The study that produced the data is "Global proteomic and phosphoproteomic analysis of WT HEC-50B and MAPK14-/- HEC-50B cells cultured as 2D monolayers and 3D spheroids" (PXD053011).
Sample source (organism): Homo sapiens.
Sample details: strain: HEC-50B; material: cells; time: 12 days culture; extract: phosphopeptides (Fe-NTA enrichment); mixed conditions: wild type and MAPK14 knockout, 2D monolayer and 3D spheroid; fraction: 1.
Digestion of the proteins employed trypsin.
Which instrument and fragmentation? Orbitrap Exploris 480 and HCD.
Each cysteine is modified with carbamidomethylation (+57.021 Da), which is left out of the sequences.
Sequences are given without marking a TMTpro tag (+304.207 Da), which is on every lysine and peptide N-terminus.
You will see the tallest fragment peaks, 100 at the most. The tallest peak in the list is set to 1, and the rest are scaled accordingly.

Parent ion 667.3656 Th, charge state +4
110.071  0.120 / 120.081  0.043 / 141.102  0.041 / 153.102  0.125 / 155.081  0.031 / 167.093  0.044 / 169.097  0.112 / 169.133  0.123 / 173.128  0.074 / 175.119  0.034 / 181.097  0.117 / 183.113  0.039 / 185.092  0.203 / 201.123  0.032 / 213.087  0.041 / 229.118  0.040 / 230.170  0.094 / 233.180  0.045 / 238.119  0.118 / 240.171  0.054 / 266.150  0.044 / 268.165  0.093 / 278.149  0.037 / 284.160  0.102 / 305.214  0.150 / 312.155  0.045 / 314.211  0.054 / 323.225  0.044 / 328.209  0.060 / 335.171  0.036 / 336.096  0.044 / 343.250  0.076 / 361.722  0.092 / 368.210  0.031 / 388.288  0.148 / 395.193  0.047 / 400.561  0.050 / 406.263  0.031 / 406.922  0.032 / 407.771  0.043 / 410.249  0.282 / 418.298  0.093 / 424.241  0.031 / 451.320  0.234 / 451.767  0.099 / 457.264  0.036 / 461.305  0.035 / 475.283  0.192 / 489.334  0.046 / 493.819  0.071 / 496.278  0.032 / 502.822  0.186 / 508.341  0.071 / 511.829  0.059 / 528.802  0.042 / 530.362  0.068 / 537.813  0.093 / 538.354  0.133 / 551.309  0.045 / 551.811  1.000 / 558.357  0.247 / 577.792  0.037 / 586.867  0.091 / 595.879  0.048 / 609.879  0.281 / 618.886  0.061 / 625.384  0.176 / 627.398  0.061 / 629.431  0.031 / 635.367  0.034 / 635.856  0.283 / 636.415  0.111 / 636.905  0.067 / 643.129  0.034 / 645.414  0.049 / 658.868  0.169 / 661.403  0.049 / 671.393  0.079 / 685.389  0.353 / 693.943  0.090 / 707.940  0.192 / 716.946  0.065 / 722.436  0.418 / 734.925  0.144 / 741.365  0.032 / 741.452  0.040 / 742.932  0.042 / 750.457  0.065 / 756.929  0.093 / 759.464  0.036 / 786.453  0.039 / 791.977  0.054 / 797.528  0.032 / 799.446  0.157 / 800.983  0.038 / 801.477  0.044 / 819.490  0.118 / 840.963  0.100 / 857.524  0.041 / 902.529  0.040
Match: LAS[+79.9663]PMKPVPGT[+79.9663]PPSSK
ID confidence: highly likely, 90%
Mods: phosphorylation on S3 and phosphorylation on T11 | Formula: C95[13C]21H197N21[15N]6O36P2S | Explained intensity: 33% | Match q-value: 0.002 | Organism: Homo sapiens
Annotation: 305.214 [intact tag], 336.096 [internal-AS[+79.9663]P], 361.722 [y4^2+], 410.249 [y5^2+], 418.298 [b1], 451.320 [y1], 451.767 [y6-H3PO4^2+], 489.334 [b2], 528.802 [y8-H3PO4^2+], 538.354 [y2], 558.357 [b3-H3PO4], 577.792 [y8^2+], 609.879 [b6-H3PO4^2+], 625.384 [y3], 629.431 [internal-KPV], 658.868 [b6^2+], 661.403 [internal-PMK], 707.940 [b8-H3PO4^2+], 722.436 [y4], 756.929 [b8^2+], 786.453 [b5-H3PO4], 801.477 [y5-H2O], 819.490 [y5], 857.524 [internal-PMKPV], 902.529 [y6-H3PO4]